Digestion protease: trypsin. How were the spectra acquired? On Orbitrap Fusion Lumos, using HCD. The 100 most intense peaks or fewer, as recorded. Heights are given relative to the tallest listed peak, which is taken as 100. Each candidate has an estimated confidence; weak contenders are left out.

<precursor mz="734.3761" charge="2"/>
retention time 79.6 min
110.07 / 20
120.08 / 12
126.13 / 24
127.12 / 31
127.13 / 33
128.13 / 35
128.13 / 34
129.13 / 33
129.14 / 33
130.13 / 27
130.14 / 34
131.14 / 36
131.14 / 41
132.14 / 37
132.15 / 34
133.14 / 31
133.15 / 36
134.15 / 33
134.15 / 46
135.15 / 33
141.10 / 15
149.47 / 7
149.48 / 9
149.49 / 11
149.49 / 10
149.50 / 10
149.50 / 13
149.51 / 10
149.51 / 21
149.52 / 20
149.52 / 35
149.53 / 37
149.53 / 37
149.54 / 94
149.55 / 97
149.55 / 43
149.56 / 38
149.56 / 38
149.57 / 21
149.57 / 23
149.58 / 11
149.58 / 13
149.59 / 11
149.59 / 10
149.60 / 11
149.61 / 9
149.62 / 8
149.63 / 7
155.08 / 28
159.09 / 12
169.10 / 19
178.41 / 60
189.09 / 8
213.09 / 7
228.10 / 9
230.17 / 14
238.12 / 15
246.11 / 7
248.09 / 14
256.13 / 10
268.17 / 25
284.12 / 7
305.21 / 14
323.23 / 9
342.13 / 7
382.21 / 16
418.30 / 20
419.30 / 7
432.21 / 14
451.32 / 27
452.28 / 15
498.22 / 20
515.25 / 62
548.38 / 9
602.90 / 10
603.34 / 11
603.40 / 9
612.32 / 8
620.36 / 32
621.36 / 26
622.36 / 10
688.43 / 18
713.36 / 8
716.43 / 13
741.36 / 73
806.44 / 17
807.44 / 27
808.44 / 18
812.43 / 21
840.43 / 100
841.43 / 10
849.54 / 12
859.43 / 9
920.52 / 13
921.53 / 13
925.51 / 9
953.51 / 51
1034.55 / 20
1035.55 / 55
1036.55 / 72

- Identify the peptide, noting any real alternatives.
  {"[TMTpro]-FC[Carbamidomethyl]EVIPGLND": 0.99}

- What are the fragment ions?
  - imm. F, 120.08
- tag reporter, 126.13
- tag reporter, 127.12
- tag reporter, 127.13
- tag reporter, 128.13
- tag reporter, 128.13
- tag reporter, 129.13
- tag reporter, 129.14
- tag reporter, 130.13
- tag reporter, 130.14
- tag reporter, 131.14
- tag reporter, 131.14
- tag reporter, 132.14
- tag reporter, 132.15
- tag reporter, 133.14
- tag reporter, 133.15
- tag reporter, 134.15
- tag reporter, 134.15
- tag reporter, 135.15
- y2, 248.09
- whole tag, 305.21
- b1, 452.28
- y5-NH3, 498.22
- y5, 515.25
- b2, 612.32
- a3, 713.36
- b3, 741.36
- a4, 812.43
- b4, 840.43
- b4 isotope, 841.43
- a5, 925.51
- b5, 953.51

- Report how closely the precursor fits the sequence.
  Theoretical m/z = 734.3773, thus error = -1.6 ppm.

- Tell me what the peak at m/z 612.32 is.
  m/z 612.32: b2, the first 2 residues (FC), charge 1+.

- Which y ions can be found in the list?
  y2 and y5.